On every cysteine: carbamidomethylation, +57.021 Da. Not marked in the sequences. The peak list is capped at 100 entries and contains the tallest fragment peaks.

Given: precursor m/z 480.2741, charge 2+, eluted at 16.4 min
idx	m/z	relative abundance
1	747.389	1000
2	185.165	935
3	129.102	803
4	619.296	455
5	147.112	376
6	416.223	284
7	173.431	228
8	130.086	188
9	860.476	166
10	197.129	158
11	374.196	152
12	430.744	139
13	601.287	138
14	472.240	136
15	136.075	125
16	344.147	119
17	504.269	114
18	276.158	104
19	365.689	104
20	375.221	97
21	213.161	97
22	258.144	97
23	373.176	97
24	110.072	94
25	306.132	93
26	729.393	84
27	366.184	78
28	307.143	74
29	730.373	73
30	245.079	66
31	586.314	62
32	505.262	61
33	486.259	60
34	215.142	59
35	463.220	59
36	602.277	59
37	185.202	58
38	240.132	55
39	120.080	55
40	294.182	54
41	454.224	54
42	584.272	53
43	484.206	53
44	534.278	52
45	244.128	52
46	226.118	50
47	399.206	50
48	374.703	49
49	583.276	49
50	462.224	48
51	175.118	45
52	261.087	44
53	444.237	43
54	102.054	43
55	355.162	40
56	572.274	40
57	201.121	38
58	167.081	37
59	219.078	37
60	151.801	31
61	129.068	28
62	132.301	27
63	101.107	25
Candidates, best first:
- VIKDEVEK [99%]
PTMs: none; Chemical formula: C42H74N10O15; Theoretical neutral mass: 958.5335 Da; Bond coverage: 7 of 7; Taxon: Fusobacterium nucleatum
Assigned peaks: 101.107: imm K, 102.054: imm E, 129.102: y1-18, 130.086: y1-17, 147.112: y1, 185.165: a2, 213.161: b2, 244.128: y4-17^2+, 245.079: int(DE), 258.144: y2-18, 276.158: y2, 344.147: int(DEV), 355.162: int(KDE-18), 365.689: y6-17^2+, 373.176: int(KDE), 374.196: y6^2+, 375.221: y3, 430.744: y7^2+, 472.240: int(KDEV), 486.259: y4-18, 504.269: y4, 601.287: y5-18, 602.277: y5-17, 619.296: y5, 730.373: y6-17, 747.389: y6, 860.476: y7

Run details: Biological source: Fusobacterium nucleatum subsp. nucleatum ATCC 23726. Experimental condition: strain: ATCC 23726. The protease used was trypsin. Setup: Orbitrap Fusion, HCD.